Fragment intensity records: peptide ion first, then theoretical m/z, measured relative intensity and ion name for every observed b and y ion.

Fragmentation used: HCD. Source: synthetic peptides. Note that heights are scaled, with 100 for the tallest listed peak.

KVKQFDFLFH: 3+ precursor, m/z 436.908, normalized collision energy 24
```
> 156.0768, 100 [y1]
> 208.6183, 2 [y3 2+]
> 228.1707, 15 [b2]
> 242.6657, 2 [b4 2+]
> 282.1525, 14 [y4 2+]
> 303.1452, 43 [y2]
> 316.2000, 12 [b5 2+]
> 339.6659, 2 [y5 2+]
> 356.2656, 6 [b3]
> 373.7134, 58 [b6 2+]
> 413.2001, 6 [y6 2+]
> 416.2292, 46 [y3]
> 447.2476, 10 [b7 2+]
> 477.2294, 3 [y7 2+]
> 484.3242, 6 [b4]
> 503.7896, 8 [b8 2+]
> 541.2769, 42 [y8 2+]
> 563.2977, 81 [y4]
> 577.3239, 9 [b9 2+]
> 590.8111, 64 [y9 2+]
> 631.3926, 4 [b5]
> 678.3246, 29 [y5]
> 746.4196, 5 [b6]
> 825.3930, 9 [y6]
> 893.4880, 3 [b7]
> 953.4516, 7 [y7]
> 1006.5720, 4 [b8]
```

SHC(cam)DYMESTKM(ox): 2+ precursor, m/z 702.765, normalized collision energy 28
```
> 166.0532, 14 [y1]
> 225.0982, 100 [b2]
> 294.1482, 19 [y2]
> 385.1289, 18 [b3]
> 395.1959, 9 [y3]
> 482.2279, 13 [y4]
> 500.1558, 12 [b4]
> 611.2705, 7 [y5]
> 659.2490, 16 [y10 2+]
> 663.2191, 14 [b5]
> 742.3110, 6 [y6]
> 794.2596, 14 [b6]
> 905.3743, 9 [y7]
> 923.3022, 20 [b7]
> 1010.3342, 7 [b8]
> 1020.4012, 13 [y8]
> 1111.3820, 10 [b9]
> 1180.4319, 39 [y9]
> 1239.4769, 4 [b10]
```

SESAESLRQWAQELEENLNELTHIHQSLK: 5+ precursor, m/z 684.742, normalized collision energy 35
```
> 147.1128, 33 [y1]
> 217.0819, 100 [b2]
> 260.1969, 11 [y2]
> 304.1139, 19 [b3]
> 347.2289, 28 [y3]
> 375.1510, 10 [b4]
> 431.7483, 9 [y7 2+]
> 475.2875, 22 [y4]
> 478.2684, 4 [y12 3+]
> 482.2722, 14 [y8 2+]
> 494.7383, 10 [b9 2+]
> 504.1936, 5 [b5]
> 538.8142, 14 [y9 2+]
> 587.7780, 11 [b10 2+]
> 603.3355, 18 [y10 2+]
> 612.3464, 48 [y5]
> 623.2966, 25 [b11 2+]
> 660.3569, 59 [y11 2+]
> 687.3259, 18 [b12 2+]
> 716.8990, 30 [y12 2+]
> 725.4304, 19 [y6]
> 751.8472, 21 [b13 2+]
> 773.9205, 26 [y13 2+]
> 838.4418, 37 [y14 2+]
> 860.4108, 9 [b8]
> 862.4894, 29 [y7]
> 902.9630, 37 [y15 2+]
> 959.5051, 15 [y16 2+]
> 963.5370, 25 [y8]
> 988.4694, 16 [b9]
> 1024.0264, 9 [y17 2+]
> 1076.6211, 13 [y9]
> 1174.5487, 11 [b10]
> 1205.6637, 7 [y10]
> 1245.5858, 20 [b11]
> 1319.7067, 10 [y11]
> 1373.6444, 5 [b12]
> 1502.6870, 4 [b13]
```

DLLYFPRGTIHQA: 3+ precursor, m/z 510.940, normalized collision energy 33
```
> 218.1135, 18 [y2]
> 229.1183, 100 [b2]
> 342.2024, 14 [b3]
> 355.1725, 12 [y3]
> 440.2434, 13 [y8 2+]
> 453.2476, 1 [b7 2+]
> 468.2565, 1 [y4]
> 505.2657, 5 [b4]
> 513.7776, 19 [y9 2+]
> 595.3093, 32 [y10 2+]
> 626.3256, 1 [y6]
> 651.8513, 25 [y11 2+]
> 657.3537, 1 [b11 2+]
> 782.4268, 1 [y7]
> 879.4796, 7 [y8]
> 1026.5480, 2 [y9]
> 1189.6113, 1 [y10]
```

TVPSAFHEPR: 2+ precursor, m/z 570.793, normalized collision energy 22
```
> 175.1190, 1 [y1]
> 201.1234, 7 [b2]
> 272.1717, 3 [y2]
> 298.1761, 1 [b3]
> 378.6930, 1 [y6 2+]
> 401.2143, 1 [y3]
> 422.2090, 1 [y7 2+]
> 456.2453, 1 [b5]
> 470.7354, 100 [y8 2+]
> 520.2696, 1 [y9 2+]
> 538.2732, 1 [y4]
> 603.3137, 1 [b6]
> 685.3416, 1 [y5]
> 740.3726, 1 [b7]
> 756.3787, 1 [y6]
> 843.4108, 1 [y7]
> 869.4152, 1 [b8]
> 940.4636, 12 [y8]
```

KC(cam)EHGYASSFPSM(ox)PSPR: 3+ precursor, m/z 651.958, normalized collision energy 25
```
> 175.1190, 1 [y1]
> 228.6319, 1 [y4 2+]
> 272.1717, 2 [y2]
> 278.1208, 1 [b4 2+]
> 289.1329, 1 [b2]
> 302.1496, 2 [y5 2+]
> 306.6316, 1 [b5 2+]
> 345.6656, 1 [y6 2+]
> 359.2037, 1 [y3]
> 388.1632, 7 [b6 2+]
> 394.1920, 86 [y7 2+]
> 418.1755, 1 [b3]
> 423.6818, 16 [b7 2+]
> 456.2565, 27 [y4]
> 467.1978, 14 [b8 2+]
> 467.7262, 14 [y8 2+]
> 510.7138, 22 [b9 2+]
> 554.7582, 1 [y10 2+]
> 555.2344, 4 [b4]
> 584.2480, 54 [b10 2+]
> 590.2768, 1 [y11 2+]
> 603.2919, 5 [y5]
> 612.2559, 2 [b5]
> 632.7744, 4 [b11 2+]
> 671.8085, 1 [y12 2+]
> 676.2904, 3 [b12 2+]
> 690.3239, 15 [y6]
> 700.3192, 1 [y13 2+]
> 749.8081, 6 [b13 2+]
> 768.8486, 1 [y14 2+]
> 775.3192, 4 [b6]
> 787.3767, 100 [y7]
> 833.3699, 1 [y15 2+]
> 846.3563, 4 [b7]
> 913.3853, 2 [y16 2+]
> 933.3883, 3 [b8]
> 934.4451, 8 [y8]
> 1020.4203, 10 [b9]
> 1021.4772, 4 [y9]
> 1108.5092, 5 [y10]
> 1167.4888, 24 [b10]
> 1179.5463, 2 [y11]
```

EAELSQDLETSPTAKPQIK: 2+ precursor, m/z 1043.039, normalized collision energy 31
```
> 147.1128, 4 [y1]
> 201.0870, 14 [b2]
> 260.1969, 10 [y2]
> 330.1296, 56 [b3]
> 388.2554, 2 [y3]
> 443.2137, 10 [b4]
> 485.3082, 100 [y4]
> 530.2457, 9 [b5]
> 613.4032, 20 [y5]
> 656.8772, 2 [y12 2+]
> 658.3043, 4 [b6]
> 684.4403, 8 [y6]
> 714.3907, 3 [y13 2+]
> 773.3312, 15 [b7]
> 778.4199, 4 [y14 2+]
> 785.4880, 3 [y7]
> 821.9360, 11 [y15 2+]
> 878.4780, 13 [y16 2+]
> 882.5407, 53 [y8]
> 886.4153, 6 [b8]
> 942.9993, 5 [y17 2+]
> 969.5728, 32 [y9]
> 978.5178, 2 [y18 2+]
> 1015.4578, 8 [b9]
> 1070.6205, 39 [y10]
> 1116.5055, 3 [b10]
> 1199.6631, 32 [y11]
> 1312.7471, 21 [y12]
> 1427.7740, 24 [y13]
> 1555.8326, 11 [y14]
> 1642.8646, 16 [y15]
```

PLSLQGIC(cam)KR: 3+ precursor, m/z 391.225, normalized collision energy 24
```
> 152.1106, 1 [y2 2+]
> 175.1190, 5 [y1]
> 211.1441, 11 [b2]
> 232.1259, 3 [y3 2+]
> 288.6679, 2 [y4 2+]
> 298.1761, 4 [b3]
> 303.2139, 4 [y2]
> 317.1787, 5 [y5 2+]
> 381.2080, 13 [y6 2+]
> 411.2602, 4 [b4]
> 437.7500, 15 [y7 2+]
> 463.2446, 33 [y3]
> 481.2660, 100 [y8 2+]
> 537.8080, 65 [y9 2+]
> 539.3188, 1 [b5]
> 576.3286, 5 [y4]
> 596.3402, 4 [b6]
> 633.3501, 30 [y5]
> 709.4243, 1 [b7]
> 761.4087, 11 [y6]
> 874.4927, 2 [y7]
> 961.5248, 1 [y8]
```

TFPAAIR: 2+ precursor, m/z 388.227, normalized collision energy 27
```
> 175.1190, 9 [y1]
> 249.1234, 8 [b2]
> 264.1686, 74 [y5 2+]
> 288.2030, 1 [y2]
> 337.7029, 1 [y6 2+]
> 359.2401, 11 [y3]
> 430.2773, 21 [y4]
> 527.3300, 100 [y5]
> 674.3984, 1 [y6]
```

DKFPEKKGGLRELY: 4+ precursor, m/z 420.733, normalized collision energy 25
```
> 182.0812, 38 [y1]
> 244.1292, 7 [b2]
> 295.1652, 1 [y2]
> 347.2001, 5 [y5 2+]
> 375.7109, 2 [y6 2+]
> 391.1976, 8 [b3]
> 419.5752, 2 [b11 3+]
> 430.5786, 3 [y11 3+]
> 437.2451, 3 [b7 2+]
> 462.5894, 24 [b12 3+]
> 468.2691, 1 [y8 2+]
> 479.6014, 6 [y12 3+]
> 500.2841, 100 [b13 3+]
> 522.2997, 2 [y13 3+]
> 532.3166, 4 [y9 2+]
> 580.3090, 2 [y4]
> 596.8379, 1 [y10 2+]
> 617.2930, 3 [b5]
> 628.8591, 12 [b11 2+]
> 645.3643, 2 [y11 2+]
> 693.3804, 2 [b12 2+]
> 745.3879, 1 [b6]
> 807.4359, 1 [y7]
```

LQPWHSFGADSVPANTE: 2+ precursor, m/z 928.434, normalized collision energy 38
```
> 148.0604, 28 [y1]
> 242.1499, 43 [b2]
> 249.1081, 52 [y2]
> 339.2027, 5 [b3]
> 363.1510, 24 [y3]
> 434.1881, 6 [y4]
> 531.2409, 100 [y5]
> 662.3409, 19 [b5]
> 749.3729, 14 [b6]
> 896.4413, 10 [b7]
> 1024.4999, 10 [b9]
> 1139.5269, 8 [b10]
> 1226.5588, 10 [b11]
> 1325.6273, 9 [b12]
```

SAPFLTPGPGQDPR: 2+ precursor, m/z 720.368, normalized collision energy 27
```
> 159.0764, 1 [b2]
> 175.1190, 1 [y1]
> 256.1292, 3 [b3]
> 272.1717, 56 [y2]
> 403.1976, 5 [b4]
> 412.2065, 2 [y8 2+]
> 462.7303, 2 [y9 2+]
> 516.2817, 7 [b5]
> 617.3293, 10 [b6]
> 641.3329, 33 [y12 2+]
> 669.3315, 4 [y6]
> 714.3821, 1 [b7]
> 726.3529, 5 [y7]
> 771.4036, 1 [b8]
> 823.4057, 100 [y8]
> 924.4534, 33 [y9]
> 1037.5375, 9 [y10]
> 1168.5634, 1 [b12]
> 1184.6058, 3 [y11]
> 1281.6586, 2 [y12]
```